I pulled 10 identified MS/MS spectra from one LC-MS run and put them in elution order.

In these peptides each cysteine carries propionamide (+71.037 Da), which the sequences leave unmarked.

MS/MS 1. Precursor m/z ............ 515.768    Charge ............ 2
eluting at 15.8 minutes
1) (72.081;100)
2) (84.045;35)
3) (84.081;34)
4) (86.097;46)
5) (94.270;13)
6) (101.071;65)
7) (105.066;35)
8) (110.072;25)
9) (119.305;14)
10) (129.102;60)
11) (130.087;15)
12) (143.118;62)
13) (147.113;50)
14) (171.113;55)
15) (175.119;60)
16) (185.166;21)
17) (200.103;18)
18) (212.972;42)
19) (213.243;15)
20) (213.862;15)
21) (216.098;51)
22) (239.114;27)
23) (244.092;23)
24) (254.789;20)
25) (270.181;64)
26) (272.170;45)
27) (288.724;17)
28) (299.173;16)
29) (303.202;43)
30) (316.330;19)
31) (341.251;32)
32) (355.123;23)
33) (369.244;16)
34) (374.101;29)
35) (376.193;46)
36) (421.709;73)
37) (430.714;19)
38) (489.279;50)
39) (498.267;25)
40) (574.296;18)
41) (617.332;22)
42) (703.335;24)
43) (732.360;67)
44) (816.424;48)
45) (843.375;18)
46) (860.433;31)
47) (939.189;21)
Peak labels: 175.119 [y1 +R], 376.193 [y3 +SN], 489.279 [y4 +L], 617.332 [y5 +Q], 732.360 [y6 +D], 860.433 [y7 +Q], 430.714 [y7^2+], 171.113 [b2 +VA], 299.173 [b3 +Q], 421.709 [y7-18^2+], 143.118 [a2], 72.081 [V immonium], 84.045 [Q-17 immonium], 86.097 [L/I immonium], 101.071 [Q immonium]
Match: VAQDQLSNR
Match probability: 0.99
Elemental formula: C41H71N15O16; Order taken from the database: V1-A2, S7-N8

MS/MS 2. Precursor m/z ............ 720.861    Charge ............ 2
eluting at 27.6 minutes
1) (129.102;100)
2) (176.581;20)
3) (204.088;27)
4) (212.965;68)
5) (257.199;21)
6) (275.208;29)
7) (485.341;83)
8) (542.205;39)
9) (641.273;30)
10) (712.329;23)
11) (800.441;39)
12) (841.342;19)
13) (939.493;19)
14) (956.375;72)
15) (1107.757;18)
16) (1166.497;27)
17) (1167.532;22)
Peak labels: 275.208 [y2 +KK], 485.341 [y4 +PI], 800.441 [y7 +AED], 542.205 [b4], 641.273 [b5 +V], 841.342 [b7 +AE], 956.375 [b8 +D], 1166.497 [b10 +PI], 129.102 [y1-18]
Match: (+42.01)-TSCHVAEDPIKK
Match probability: 0.90
Elemental formula: C61H101N17O21S; Order taken from the database: T1-H4, A6-E7, P9-I10

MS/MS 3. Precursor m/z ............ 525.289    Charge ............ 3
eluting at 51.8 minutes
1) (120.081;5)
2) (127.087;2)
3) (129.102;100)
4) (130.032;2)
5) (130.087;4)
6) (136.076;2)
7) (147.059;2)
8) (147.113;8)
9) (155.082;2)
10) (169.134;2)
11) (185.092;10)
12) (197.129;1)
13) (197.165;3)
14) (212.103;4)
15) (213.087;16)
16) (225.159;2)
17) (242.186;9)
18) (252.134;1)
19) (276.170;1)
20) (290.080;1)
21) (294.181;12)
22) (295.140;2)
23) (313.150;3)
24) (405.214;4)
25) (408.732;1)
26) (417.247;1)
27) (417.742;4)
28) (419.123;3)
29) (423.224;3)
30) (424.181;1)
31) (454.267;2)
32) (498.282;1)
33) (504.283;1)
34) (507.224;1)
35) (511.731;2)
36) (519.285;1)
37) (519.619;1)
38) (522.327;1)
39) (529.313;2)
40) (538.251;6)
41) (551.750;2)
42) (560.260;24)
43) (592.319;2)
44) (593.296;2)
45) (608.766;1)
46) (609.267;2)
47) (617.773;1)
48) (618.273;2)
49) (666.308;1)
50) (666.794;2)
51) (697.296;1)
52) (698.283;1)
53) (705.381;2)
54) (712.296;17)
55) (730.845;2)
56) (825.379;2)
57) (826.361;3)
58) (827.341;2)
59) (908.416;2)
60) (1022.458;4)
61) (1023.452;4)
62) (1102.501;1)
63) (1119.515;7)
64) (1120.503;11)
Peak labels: 147.113 [y1 +K], 504.283 [y4 +PPY], 529.313 [y9^2+], 129.102 [y1-18], 130.087 [y1-17], 705.381 [b12-18^2+], 519.285 [precursor-18^3+], 519.619 [precursor-17^3+], 136.076 [Y immonium]
Match: QQM(+15.99)LGNLLRPPYK
Match probability: 0.90
Elemental formula: C70H116N20O19S; Order taken from the database: Q1-L4, G5-R9, P10-Y12

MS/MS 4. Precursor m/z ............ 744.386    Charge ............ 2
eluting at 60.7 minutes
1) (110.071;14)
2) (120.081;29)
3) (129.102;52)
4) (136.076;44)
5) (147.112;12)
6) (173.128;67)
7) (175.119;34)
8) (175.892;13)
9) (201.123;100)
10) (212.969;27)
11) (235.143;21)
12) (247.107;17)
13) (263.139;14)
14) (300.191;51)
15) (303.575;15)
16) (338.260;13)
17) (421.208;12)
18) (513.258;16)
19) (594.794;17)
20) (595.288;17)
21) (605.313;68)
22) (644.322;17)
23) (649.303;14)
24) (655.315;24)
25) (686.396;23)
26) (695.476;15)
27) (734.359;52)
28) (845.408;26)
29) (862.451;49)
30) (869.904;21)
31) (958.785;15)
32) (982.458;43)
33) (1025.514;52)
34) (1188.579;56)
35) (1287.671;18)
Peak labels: 175.119 [y1 +R], 605.313 [y4 +PFW], 734.359 [y5 +E], 862.451 [y6 +K], 1025.514 [y7 +Y], 513.258 [y7^2+], 1188.579 [y8 +Y], 594.794 [y8^2+], 644.322 [y9^2+ +V], 201.123 [b2 +SI], 300.191 [b3 +V], 173.128 [a2], 235.143 [internal VY-28], 263.139 [internal VY], 421.208 [internal YKE], 120.081 [F immonium], 136.076 [Y immonium]
Match: SIVYYKEPFWR
Match probability: 0.99
Elemental formula: C74H102N16O17; Order taken from the database: S1-I2, P8-W10

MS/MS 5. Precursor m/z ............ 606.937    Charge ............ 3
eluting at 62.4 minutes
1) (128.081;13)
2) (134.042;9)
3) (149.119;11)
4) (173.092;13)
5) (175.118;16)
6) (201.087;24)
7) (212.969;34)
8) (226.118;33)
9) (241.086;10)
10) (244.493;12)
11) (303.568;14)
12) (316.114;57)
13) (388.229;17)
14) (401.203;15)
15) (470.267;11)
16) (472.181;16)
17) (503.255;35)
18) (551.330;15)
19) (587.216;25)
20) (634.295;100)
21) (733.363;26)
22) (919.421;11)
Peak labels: 175.118 [y1 +R], 388.229 [y3 +NV], 503.255 [y4 +D], 634.295 [y5 +M], 733.363 [y6 +V], 919.421 [y8 +DA], 201.087 [b2 +AE], 316.114 [b3 +D], 173.092 [a2], 226.118 [internal PQ], 472.181 [internal PQMD]
Match: AEDLPQMDDAVMDNVR
Match probability: 0.99
Elemental formula: C73H119N21O29S2; Order taken from the database: A1-E2, L4-D8, D9-A10, N14-V15

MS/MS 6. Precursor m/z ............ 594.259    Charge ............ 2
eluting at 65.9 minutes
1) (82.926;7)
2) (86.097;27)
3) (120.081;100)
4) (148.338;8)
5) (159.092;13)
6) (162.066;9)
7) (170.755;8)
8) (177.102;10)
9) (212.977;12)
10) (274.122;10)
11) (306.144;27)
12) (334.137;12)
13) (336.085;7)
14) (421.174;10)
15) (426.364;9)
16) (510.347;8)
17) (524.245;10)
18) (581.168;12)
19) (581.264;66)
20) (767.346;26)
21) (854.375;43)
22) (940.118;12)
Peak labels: 524.245 [y4], 581.264 [y5 +G], 767.346 [y6 +W], 854.375 [y7 +S], 334.137 [b3 +(+42.01)-SGF], 421.174 [b4 +S], 306.144 [a3], 120.081 [F immonium], 159.092 [W immonium]
Match: (+42.01)-SGFSWGYGER
Match probability: 0.90
Elemental formula: C54H70N14O17; Order taken from the database: S1-F3, Y7-R10

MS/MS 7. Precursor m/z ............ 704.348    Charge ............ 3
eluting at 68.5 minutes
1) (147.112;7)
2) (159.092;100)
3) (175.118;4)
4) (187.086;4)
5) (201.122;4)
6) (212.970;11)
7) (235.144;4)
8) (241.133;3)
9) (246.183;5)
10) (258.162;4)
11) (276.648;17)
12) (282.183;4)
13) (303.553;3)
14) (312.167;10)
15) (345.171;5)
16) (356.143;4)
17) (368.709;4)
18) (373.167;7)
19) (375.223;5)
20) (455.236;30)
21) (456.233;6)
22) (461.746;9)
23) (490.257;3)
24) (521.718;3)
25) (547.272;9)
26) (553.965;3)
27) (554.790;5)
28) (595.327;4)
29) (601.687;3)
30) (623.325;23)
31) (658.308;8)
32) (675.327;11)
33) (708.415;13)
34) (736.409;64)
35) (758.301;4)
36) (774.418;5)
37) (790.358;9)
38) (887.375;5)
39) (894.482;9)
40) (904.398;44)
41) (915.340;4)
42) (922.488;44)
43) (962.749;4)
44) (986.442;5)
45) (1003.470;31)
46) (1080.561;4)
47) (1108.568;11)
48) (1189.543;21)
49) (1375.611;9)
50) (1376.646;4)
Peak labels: 147.112 [y1 +K], 246.183 [y2 +V], 375.223 [y3 +E], 547.272 [y5 +GD], 675.327 [y6 +Q], 790.358 [y7 +D], 904.398 [y8 +N], 1003.470 [y9 +V], 1189.543 [y10 +W], 1375.611 [y11 +W], 455.236 [b4], 276.648 [b5^2+ +P], 623.325 [b6 +A], 312.167 [b6^2+], 736.409 [b7 +L], 368.709 [b7^2+], 922.488 [b8 +W], 461.746 [b8^2+], 1108.568 [b9 +W], 554.790 [b9^2+], 658.308 [y6-17], 887.375 [y8-17], 986.442 [y9-17], 595.327 [a6], 708.415 [a7], 282.183 [internal PAL], 345.171 [internal WW-28], 373.167 [internal WW], 159.092 [W immonium]
Match: RSPNPALWWVNDQGDEVK
Match probability: 0.99
Elemental formula: C94H139N27O29; Order taken from the database: R1-N4, G14-D15

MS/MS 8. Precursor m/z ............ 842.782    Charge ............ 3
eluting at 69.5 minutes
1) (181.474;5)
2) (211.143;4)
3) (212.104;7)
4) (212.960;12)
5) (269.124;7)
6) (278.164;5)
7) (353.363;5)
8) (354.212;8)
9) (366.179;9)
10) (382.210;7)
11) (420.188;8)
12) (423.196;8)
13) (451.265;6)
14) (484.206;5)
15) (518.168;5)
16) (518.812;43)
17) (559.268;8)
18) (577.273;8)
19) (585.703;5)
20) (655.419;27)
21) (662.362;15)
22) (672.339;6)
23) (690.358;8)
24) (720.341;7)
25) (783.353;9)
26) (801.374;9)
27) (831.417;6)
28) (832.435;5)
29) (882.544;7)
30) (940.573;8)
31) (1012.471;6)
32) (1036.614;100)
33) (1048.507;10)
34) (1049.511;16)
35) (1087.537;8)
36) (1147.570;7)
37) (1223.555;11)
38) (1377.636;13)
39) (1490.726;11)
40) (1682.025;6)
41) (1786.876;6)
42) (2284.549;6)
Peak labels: 655.419 [y6], 882.544 [y9 +GGL], 1036.614 [y11 +PG], 518.812 [y11^2+], 672.339 [b9], 801.374 [b10 +E], 1012.471 [b13 +PGG], 1223.555 [b16 +PGG], 1377.636 [b18 +PG], 1490.726 [b19 +I], 783.353 [b10-18], 211.143 [internal IP], 212.104 [internal PGG], 269.124 [internal GGPG], 366.179 [internal PGGPG], 382.210 [internal PGGGL], 423.196 [internal PGGPGG]
Match: GSGGVSGGIEPGGPGGPGIPGGGLPQVALK
Match probability: 0.90
Elemental formula: C110H180N32O36; Order taken from the database: G1-I9, P11-G13, P14-G16, P17-G18, P20-G21, G22-L24, P25-K30

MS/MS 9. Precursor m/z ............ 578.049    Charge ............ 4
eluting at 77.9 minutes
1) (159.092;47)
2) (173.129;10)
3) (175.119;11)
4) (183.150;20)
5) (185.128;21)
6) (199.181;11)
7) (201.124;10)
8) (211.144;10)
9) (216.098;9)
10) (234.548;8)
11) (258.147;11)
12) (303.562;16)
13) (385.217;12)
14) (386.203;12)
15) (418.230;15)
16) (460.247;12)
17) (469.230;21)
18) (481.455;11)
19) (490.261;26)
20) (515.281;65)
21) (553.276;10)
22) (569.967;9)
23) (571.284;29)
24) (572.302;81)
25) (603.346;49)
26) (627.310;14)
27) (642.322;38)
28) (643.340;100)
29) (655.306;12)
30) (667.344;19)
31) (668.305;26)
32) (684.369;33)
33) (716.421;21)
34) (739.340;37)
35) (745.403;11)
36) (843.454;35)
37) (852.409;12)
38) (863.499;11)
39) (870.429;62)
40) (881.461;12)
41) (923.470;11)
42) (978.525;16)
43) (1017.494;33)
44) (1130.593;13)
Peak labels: 418.230 [y4], 515.281 [y5 +P], 258.147 [y5^2+], 572.302 [y6 +G], 643.340 [y7 +A], 843.454 [y9 +SL], 185.128 [b2 +LA], 571.284 [b6], 684.369 [b7 +L], 553.276 [b6-18], 667.344 [b7-17], 173.129 [internal SL-28], 183.150 [internal LP-28], 201.124 [internal SL], 211.144 [internal LP], 216.098 [internal SQ], 469.230 [internal PLEE], 655.306 [internal PLEEW], 159.092 [W immonium]
Match: LASQGNLPLEEWQSLAGPPSSK
Match probability: 0.90
Elemental formula: C102H161N27O34; Order taken from the database: L1-A2, S3-N6, P8-Q13, S14-L15, P19-K22

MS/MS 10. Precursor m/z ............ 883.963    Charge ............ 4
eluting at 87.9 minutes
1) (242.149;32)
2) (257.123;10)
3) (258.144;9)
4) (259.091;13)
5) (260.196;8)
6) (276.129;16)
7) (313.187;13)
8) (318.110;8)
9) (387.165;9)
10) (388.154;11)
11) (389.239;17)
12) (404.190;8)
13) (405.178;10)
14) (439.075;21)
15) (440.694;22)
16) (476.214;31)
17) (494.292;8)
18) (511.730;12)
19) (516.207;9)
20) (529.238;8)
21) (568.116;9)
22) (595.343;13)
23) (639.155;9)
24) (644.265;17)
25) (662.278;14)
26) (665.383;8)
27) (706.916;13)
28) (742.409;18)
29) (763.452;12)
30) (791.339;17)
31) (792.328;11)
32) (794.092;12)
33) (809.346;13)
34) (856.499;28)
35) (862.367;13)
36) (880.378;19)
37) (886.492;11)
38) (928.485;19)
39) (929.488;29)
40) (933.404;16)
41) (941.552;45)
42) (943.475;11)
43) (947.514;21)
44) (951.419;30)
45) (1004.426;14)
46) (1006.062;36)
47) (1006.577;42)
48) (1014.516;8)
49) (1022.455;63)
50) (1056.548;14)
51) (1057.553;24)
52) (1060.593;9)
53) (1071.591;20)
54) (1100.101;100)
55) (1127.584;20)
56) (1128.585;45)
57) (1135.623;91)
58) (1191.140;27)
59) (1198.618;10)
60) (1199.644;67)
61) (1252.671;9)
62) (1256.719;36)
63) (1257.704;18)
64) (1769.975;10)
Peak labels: 389.239 [y3 +LEK], 665.383 [y5 +YL], 947.514 [y8 +GPQ], 1060.593 [y9 +I], 1256.719 [y11 +PV], 706.916 [y12^2+ +R], 763.452 [y13^2+ +L], 856.499 [y14^2+ +W], 941.552 [y16^2+ +IG], 1006.062 [y17^2+ +E], 1071.591 [y18^2+ +M], 1100.101 [y19^2+ +G], 1135.623 [y20^2+ +A], 1199.644 [y21^2+ +Q], 259.091 [b2 +EE], 662.278 [b5 +FQQ], 809.346 [b6 +F], 880.378 [b7 +A], 951.419 [b8 +A], 1022.455 [b9 +A], 258.144 [y2-18], 1191.140 [y21-17^2+], 388.154 [b3-18], 516.207 [b4-18], 644.265 [b5-18], 791.339 [b6-18], 792.328 [b6-17], 862.367 [b7-18], 933.404 [b8-18], 242.149 [internal LQ], 257.123 [internal QQ], 313.187 [internal ALQ], 318.110 [internal GME], 387.165 [internal EFQ-18], 404.190 [internal FQQ], 405.178 [internal EFQ]
Match: EEFQQFAAALQAGMEIGWLRPVIGPQYLLEK
Match probability: 0.99
Elemental formula: C164H250N40O45S; Order taken from the database: F3-Q5, I16-G17, P21-V22, G24-Q26, Y27-L28, L29-K31

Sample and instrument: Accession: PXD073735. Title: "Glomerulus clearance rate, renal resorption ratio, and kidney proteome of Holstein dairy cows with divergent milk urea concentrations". The sample under study is from Bos taurus. Conditions of this sample: strain: German Holstein; material: kidney cortex and medulla; medium: total mixed ration, 15% crude protein. Proteins were subjected to digestion with trypsin. Spectra from Q Exactive HF.